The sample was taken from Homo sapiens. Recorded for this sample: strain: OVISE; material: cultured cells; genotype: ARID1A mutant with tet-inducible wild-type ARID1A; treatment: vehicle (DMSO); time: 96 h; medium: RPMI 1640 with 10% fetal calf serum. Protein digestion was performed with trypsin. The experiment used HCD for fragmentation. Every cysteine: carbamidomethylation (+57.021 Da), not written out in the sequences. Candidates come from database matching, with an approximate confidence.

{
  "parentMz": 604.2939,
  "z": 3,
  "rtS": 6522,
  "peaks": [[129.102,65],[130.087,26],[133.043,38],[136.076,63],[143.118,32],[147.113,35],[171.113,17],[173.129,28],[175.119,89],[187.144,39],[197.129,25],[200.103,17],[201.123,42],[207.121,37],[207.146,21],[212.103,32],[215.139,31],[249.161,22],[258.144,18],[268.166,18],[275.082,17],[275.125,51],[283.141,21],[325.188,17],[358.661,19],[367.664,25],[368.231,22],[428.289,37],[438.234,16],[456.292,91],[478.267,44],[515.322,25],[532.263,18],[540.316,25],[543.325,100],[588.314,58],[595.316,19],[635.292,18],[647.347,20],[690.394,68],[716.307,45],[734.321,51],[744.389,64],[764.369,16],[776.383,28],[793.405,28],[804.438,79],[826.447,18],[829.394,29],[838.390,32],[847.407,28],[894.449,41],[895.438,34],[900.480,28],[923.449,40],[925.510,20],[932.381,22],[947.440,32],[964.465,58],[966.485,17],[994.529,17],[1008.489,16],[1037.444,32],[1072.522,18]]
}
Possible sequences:
  HHTGVDSLCNFSPLAR: 0.99
Chemical formula: C77H119N25O24S
Calculated mass: 1809.8581 Da
Backbone bonds with an ion: 9 of 15
Precursor neutral mass: 1809.860 Da
Order taken from the database: T3-V5, D6-S7, P13-A15
Annotated peaks:
175.119: y1
456.292: y4
543.325: y5
690.394: y6
804.438: y7
964.465: y8
275.125: b2
532.263: b5
734.321: b7
367.664: b7^2+
847.407: b8
947.440: y8-17
716.307: b7-18
358.661: b7-18^2+
829.394: b8-18
258.144: internal-TGV
133.043: immonium C(cam)